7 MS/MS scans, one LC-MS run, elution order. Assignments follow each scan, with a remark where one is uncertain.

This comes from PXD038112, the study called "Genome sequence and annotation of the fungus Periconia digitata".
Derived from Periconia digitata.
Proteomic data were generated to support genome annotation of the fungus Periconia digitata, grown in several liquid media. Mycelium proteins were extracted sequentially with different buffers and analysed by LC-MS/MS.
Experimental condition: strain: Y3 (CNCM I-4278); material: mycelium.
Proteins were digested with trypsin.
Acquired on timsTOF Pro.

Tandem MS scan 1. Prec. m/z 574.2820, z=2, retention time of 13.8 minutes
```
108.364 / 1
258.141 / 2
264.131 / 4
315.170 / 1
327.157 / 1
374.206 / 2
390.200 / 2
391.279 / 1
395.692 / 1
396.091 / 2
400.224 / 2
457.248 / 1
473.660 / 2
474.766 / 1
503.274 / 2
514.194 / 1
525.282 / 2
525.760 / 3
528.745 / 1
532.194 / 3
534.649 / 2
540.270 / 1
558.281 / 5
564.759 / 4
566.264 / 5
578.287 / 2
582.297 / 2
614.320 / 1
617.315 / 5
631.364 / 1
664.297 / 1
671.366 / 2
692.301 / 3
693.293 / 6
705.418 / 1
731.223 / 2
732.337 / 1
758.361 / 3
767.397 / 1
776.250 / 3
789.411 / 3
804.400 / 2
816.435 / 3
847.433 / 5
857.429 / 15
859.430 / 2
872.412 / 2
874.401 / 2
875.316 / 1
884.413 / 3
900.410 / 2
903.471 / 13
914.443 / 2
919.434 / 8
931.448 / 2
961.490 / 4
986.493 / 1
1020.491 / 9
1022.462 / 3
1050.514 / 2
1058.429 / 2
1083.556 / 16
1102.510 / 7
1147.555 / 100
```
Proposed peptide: PM(ox)SEALLNEK [0.75]
What each peak is:
```
108.364 / 1 (n/a)
258.141 / 2 (y2-H2O)
264.131 / 4 (n/a)
315.170 / 1 (n/a)
327.157 / 1 (n/a)
374.206 / 2 (n/a)
390.200 / 2 (y3)
391.279 / 1 (n/a)
395.692 / 1 (n/a)
396.091 / 2 (n/a)
400.224 / 2 (n/a)
457.248 / 1 (n/a)
473.660 / 2 (n/a)
474.766 / 1 (n/a)
503.274 / 2 (y4)
514.194 / 1 (b5-H2O)
525.282 / 2 (n/a)
525.760 / 3 (y9^2)
528.745 / 1 (n/a)
532.194 / 3 (b5)
534.649 / 2 (n/a)
540.270 / 1 (n/a)
558.281 / 5 (n/a)
564.759 / 4 (n/a)
566.264 / 5 (n/a)
578.287 / 2 (n/a)
582.297 / 2 (n/a)
614.320 / 1 (n/a)
617.315 / 5 (n/a)
631.364 / 1 (n/a)
664.297 / 1 (n/a)
671.366 / 2 (n/a)
692.301 / 3 (n/a)
693.293 / 6 (n/a)
705.418 / 1 (n/a)
731.223 / 2 (n/a)
732.337 / 1 (n/a)
758.361 / 3 (b7)
767.397 / 1 (n/a)
776.250 / 3 (n/a)
789.411 / 3 (n/a)
804.400 / 2 (n/a)
816.435 / 3 (y7)
847.433 / 5 (n/a)
857.429 / 15 (n/a)
859.430 / 2 (n/a)
872.412 / 2 (b8)
874.401 / 2 (n/a)
875.316 / 1 (n/a)
884.413 / 3 (n/a)
900.410 / 2 (n/a)
903.471 / 13 (y8)
914.443 / 2 (n/a)
919.434 / 8 (n/a)
931.448 / 2 (n/a)
961.490 / 4 (n/a)
986.493 / 1 (n/a)
1020.491 / 9 (n/a)
1022.462 / 3 (n/a)
1050.514 / 2 (y9)
1058.429 / 2 (n/a)
1083.556 / 16 (n/a)
1102.510 / 7 (n/a)
1147.555 / 100 (precursor)
```

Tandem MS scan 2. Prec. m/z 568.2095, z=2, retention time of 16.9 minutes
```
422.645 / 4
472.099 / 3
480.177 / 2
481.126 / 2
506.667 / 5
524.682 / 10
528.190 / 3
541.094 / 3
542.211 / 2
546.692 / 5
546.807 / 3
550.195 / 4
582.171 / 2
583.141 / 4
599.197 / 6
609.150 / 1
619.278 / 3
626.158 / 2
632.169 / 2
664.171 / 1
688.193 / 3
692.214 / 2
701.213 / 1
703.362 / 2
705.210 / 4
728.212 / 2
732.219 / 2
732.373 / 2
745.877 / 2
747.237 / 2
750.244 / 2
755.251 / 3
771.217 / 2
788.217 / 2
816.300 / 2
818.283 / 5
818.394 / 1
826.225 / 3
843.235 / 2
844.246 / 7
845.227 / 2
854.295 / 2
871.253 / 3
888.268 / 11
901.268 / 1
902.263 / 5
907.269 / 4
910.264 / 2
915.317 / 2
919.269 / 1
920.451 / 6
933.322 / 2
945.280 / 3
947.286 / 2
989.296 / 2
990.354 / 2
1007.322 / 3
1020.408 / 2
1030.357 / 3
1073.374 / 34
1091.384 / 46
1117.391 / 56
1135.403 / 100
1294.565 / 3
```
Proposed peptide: unidentified

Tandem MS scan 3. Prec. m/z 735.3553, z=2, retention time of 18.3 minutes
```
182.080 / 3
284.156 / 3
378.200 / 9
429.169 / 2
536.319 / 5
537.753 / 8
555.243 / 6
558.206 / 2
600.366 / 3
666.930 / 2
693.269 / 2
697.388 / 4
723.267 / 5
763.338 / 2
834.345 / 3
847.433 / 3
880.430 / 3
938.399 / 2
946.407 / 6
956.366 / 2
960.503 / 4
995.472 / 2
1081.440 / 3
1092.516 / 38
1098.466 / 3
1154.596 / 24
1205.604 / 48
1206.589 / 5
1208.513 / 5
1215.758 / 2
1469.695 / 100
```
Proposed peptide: TYLPDTDEYKPK [0.80]
What each peak is:
```
182.080 / 3 (n/a)
284.156 / 3 (n/a)
378.200 / 9 (b3)
429.169 / 2 (n/a)
536.319 / 5 (n/a)
537.753 / 8 (y9-H2O^2)
555.243 / 6 (n/a)
558.206 / 2 (int(PDTDE))
600.366 / 3 (n/a)
666.930 / 2 (n/a)
693.269 / 2 (n/a)
697.388 / 4 (n/a)
723.267 / 5 (n/a)
763.338 / 2 (n/a)
834.345 / 3 (n/a)
847.433 / 3 (n/a)
880.430 / 3 (y7)
938.399 / 2 (n/a)
946.407 / 6 (n/a)
956.366 / 2 (n/a)
960.503 / 4 (n/a)
995.472 / 2 (y8)
1081.440 / 3 (n/a)
1092.516 / 38 (y9)
1098.466 / 3 (b9)
1154.596 / 24 (n/a)
1205.604 / 48 (y10)
1206.589 / 5 (n/a)
1208.513 / 5 (n/a)
1215.758 / 2 (n/a)
1469.695 / 100 (n/a)
```

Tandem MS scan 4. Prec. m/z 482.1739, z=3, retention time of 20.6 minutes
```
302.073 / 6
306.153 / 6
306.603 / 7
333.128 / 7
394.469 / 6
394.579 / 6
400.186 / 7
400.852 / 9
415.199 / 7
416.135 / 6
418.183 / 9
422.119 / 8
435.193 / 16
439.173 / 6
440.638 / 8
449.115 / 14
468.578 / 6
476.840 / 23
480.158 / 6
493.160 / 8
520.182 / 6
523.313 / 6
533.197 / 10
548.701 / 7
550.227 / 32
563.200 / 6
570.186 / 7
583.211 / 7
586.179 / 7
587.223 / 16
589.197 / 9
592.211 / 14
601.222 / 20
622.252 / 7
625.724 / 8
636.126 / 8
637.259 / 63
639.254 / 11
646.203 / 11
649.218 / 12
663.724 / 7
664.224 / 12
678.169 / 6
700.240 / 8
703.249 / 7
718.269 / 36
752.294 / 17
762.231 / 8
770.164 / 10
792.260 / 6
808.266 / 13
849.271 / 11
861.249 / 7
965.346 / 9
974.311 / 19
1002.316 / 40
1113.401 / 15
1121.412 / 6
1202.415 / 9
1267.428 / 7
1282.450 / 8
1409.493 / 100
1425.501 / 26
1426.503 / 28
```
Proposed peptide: ENSLPVDSDEMR with an iron(III) ion in place of three protons (+52.911 Da); the site is not settled [0.30]
What each peak is:
```
302.073 / 6 (n/a)
306.153 / 6 (n/a)
306.603 / 7 (n/a)
333.128 / 7 (n/a)
394.469 / 6 (n/a)
394.579 / 6 (n/a)
400.186 / 7 (n/a)
400.852 / 9 (n/a)
415.199 / 7 (n/a)
416.135 / 6 (n/a)
418.183 / 9 (y3-NH3)
422.119 / 8 (n/a)
435.193 / 16 (n/a)
439.173 / 6 (n/a)
440.638 / 8 (n/a)
449.115 / 14 (n/a)
468.578 / 6 (n/a)
476.840 / 23 (n/a)
480.158 / 6 (n/a)
493.160 / 8 (n/a)
520.182 / 6 (n/a)
523.313 / 6 (n/a)
533.197 / 10 (y4-NH3)
548.701 / 7 (y9-H2O^2)
550.227 / 32 (y4)
563.200 / 6 (n/a)
570.186 / 7 (n/a)
583.211 / 7 (n/a)
586.179 / 7 (n/a)
587.223 / 16 (n/a)
589.197 / 9 (n/a)
592.211 / 14 (y10-H2O^2)
601.222 / 20 (y10^2)
622.252 / 7 (n/a)
625.724 / 8 (n/a)
636.126 / 8 (n/a)
637.259 / 63 (y5)
639.254 / 11 (n/a)
646.203 / 11 (n/a)
649.218 / 12 (n/a)
663.724 / 7 (n/a)
664.224 / 12 (n/a)
678.169 / 6 (n/a)
700.240 / 8 (n/a)
703.249 / 7 (n/a)
718.269 / 36 (n/a)
752.294 / 17 (n/a)
762.231 / 8 (n/a)
770.164 / 10 (n/a)
792.260 / 6 (n/a)
808.266 / 13 (b7)
849.271 / 11 (n/a)
861.249 / 7 (n/a)
965.346 / 9 (n/a)
974.311 / 19 (n/a)
1002.316 / 40 (n/a)
1113.401 / 15 (n/a)
1121.412 / 6 (n/a)
1202.415 / 9 (n/a)
1267.428 / 7 (n/a)
1282.450 / 8 (n/a)
1409.493 / 100 (n/a)
1425.501 / 26 (n/a)
1426.503 / 28 (n/a)
```

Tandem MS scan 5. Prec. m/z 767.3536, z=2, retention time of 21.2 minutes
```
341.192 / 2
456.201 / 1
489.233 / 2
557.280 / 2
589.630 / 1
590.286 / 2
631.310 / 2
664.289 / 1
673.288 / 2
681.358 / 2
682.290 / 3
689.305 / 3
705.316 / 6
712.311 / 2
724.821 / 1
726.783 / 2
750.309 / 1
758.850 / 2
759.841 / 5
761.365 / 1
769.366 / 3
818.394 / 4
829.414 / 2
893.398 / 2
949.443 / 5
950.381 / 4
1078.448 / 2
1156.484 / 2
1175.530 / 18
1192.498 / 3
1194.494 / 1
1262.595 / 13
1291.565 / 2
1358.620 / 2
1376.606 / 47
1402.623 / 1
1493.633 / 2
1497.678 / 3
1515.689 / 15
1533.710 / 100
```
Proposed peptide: LGTSPEMIDTAENR [0.90]
Molecular formula: C62H104N18O25S
Source protein: Pyrimidine-specific carbamoyl phosphate synthase-aspartate carbamoyl transferase (PDIGIT_LOCUS124, A0A9W4XFX6)
Order taken from the database: L1-S4, P5-E6, A11-R14
What each peak is:
```
341.192 / 2 (n/a)
456.201 / 1 (n/a)
489.233 / 2 (y4)
557.280 / 2 (n/a)
589.630 / 1 (n/a)
590.286 / 2 (y5)
631.310 / 2 (n/a)
664.289 / 1 (n/a)
673.288 / 2 (n/a)
681.358 / 2 (n/a)
682.290 / 3 (n/a)
689.305 / 3 (n/a)
705.316 / 6 (y6)
712.311 / 2 (n/a)
724.821 / 1 (n/a)
726.783 / 2 (n/a)
750.309 / 1 (n/a)
758.850 / 2 (precursor-NH3^2)
759.841 / 5 (n/a)
761.365 / 1 (n/a)
769.366 / 3 (n/a)
818.394 / 4 (y7)
829.414 / 2 (b8)
893.398 / 2 (n/a)
949.443 / 5 (y8)
950.381 / 4 (n/a)
1078.448 / 2 (n/a)
1156.484 / 2 (n/a)
1175.530 / 18 (y10)
1192.498 / 3 (n/a)
1194.494 / 1 (n/a)
1262.595 / 13 (n/a)
1291.565 / 2 (n/a)
1358.620 / 2 (n/a)
1376.606 / 47 (n/a)
1402.623 / 1 (y13-H2O)
1493.633 / 2 (n/a)
1497.678 / 3 (n/a)
1515.689 / 15 (n/a)
1533.710 / 100 (precursor)
```

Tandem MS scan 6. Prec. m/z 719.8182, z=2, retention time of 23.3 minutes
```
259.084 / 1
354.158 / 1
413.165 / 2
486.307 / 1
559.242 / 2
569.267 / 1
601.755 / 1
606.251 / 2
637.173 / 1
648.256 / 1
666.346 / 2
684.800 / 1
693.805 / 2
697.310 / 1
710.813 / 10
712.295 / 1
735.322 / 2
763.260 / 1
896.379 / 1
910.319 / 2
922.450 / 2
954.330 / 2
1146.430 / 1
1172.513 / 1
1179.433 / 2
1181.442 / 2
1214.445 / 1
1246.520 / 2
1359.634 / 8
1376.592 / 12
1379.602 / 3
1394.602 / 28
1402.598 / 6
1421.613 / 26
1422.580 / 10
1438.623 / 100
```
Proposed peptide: not identified

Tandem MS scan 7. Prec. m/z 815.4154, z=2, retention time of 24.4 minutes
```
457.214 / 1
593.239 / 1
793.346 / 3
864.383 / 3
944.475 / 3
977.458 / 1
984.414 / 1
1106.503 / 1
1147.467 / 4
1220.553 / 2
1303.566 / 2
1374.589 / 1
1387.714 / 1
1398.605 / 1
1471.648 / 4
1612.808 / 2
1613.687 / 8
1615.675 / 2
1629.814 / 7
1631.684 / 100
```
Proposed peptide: IEAATTVGQLNEVER [0.60]
What each peak is:
```
457.214 / 1 (n/a)
593.239 / 1 (n/a)
793.346 / 3 (n/a)
864.383 / 3 (n/a)
944.475 / 3 (y8)
977.458 / 1 (n/a)
984.414 / 1 (n/a)
1106.503 / 1 (n/a)
1147.467 / 4 (n/a)
1220.553 / 2 (n/a)
1303.566 / 2 (n/a)
1374.589 / 1 (n/a)
1387.714 / 1 (y13)
1398.605 / 1 (n/a)
1471.648 / 4 (n/a)
1612.808 / 2 (n/a)
1613.687 / 8 (n/a)
1615.675 / 2 (n/a)
1629.814 / 7 (n/a)
1631.684 / 100 (n/a)
```